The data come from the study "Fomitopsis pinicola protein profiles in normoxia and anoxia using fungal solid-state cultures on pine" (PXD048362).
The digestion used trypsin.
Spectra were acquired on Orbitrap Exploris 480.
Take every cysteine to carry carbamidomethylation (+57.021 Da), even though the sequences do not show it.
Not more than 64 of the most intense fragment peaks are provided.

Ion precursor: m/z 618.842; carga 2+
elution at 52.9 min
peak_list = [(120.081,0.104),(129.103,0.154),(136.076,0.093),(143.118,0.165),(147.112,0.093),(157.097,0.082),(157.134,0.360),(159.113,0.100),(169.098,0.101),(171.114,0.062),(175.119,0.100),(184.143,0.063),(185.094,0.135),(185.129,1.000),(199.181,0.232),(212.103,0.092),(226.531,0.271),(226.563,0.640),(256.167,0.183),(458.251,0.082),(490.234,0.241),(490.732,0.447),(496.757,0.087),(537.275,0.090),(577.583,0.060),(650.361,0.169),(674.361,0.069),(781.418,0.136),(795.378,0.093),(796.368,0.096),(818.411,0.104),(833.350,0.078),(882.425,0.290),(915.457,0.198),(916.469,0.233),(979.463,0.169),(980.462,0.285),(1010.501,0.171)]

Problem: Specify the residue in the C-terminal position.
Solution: R = arginine.

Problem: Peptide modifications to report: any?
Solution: Negative.

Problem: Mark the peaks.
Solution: a2 at 199.181, y8 at 1010.501, y5 at 650.361, y1 at 175.119, imm. Y at 136.076, y4 at 537.275, y8-18^2 at 496.757

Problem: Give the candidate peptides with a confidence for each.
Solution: LIQTMLYAQR, probability 0.99

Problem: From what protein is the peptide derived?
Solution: Proteasome subunit beta (DAEQUDRAFT_726549, A0A165QJT9, Daedalea quercina), residues 103 to 112; it is shared, with other genes numbering 1.

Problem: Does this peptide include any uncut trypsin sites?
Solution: No.

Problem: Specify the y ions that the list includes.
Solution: y1, y4, y5 and y8.

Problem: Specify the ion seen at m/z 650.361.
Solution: m/z 650.361 is due to y5, that is, the last 5 residues (LYAQR), charge 1+.